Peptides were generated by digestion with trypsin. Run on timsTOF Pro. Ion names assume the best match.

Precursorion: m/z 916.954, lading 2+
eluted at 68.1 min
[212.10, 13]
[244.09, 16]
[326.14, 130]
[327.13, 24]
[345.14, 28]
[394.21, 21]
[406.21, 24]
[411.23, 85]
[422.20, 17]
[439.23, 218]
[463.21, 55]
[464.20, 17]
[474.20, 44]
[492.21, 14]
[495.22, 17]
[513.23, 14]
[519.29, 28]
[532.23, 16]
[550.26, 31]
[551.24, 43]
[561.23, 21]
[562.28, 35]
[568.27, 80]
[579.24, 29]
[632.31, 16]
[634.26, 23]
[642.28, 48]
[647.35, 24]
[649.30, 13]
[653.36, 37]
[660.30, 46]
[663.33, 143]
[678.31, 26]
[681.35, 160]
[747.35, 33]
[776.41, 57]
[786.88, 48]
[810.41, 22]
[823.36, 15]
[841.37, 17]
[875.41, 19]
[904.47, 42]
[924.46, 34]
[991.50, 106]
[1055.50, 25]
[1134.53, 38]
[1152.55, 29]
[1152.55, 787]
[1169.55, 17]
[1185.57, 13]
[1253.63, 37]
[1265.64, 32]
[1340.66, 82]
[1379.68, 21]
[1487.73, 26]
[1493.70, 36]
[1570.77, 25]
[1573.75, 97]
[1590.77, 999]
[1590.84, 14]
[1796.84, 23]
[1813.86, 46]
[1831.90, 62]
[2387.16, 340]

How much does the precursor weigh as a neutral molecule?
1831.893 Da, found by subtracting 1.00728 from the m/z and multiplying the difference by 2.

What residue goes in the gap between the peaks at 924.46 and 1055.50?
A gap of 131.04 fits methionine (M), residue mass 131.04.

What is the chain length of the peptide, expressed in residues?
Its length is 15 residues.

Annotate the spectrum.
int(PN)	212.10
int(PNN)	326.14
y3	406.21
int(IPNN)	439.23
y4	519.29
b5-18	550.26
b5-17	551.24
b5	568.27
int(PMNYQ)	634.26
y5	647.35
a6	653.36
b6	681.35
int(PMNYQI)	747.35
y6	810.41
y7	924.46
y8	1055.50
y9	1152.55
y10	1265.64
y11	1379.68
y13-17	1573.75
y13	1590.77

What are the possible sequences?
EIPNNIPMNYQIQMK (0.99)
Further peaks fit a co-eluting peptide: DQTFSVYSQLTVNDSK [z=2] - b3 345.14, y4 463.21, b4 492.21, y5 562.28, b5 579.24, y6 663.33, b6 678.31, y7 776.41, b7 841.37, y8 904.47, y9 991.50, b10 1169.55, y11 1253.63, y12 1340.66, y13 1487.73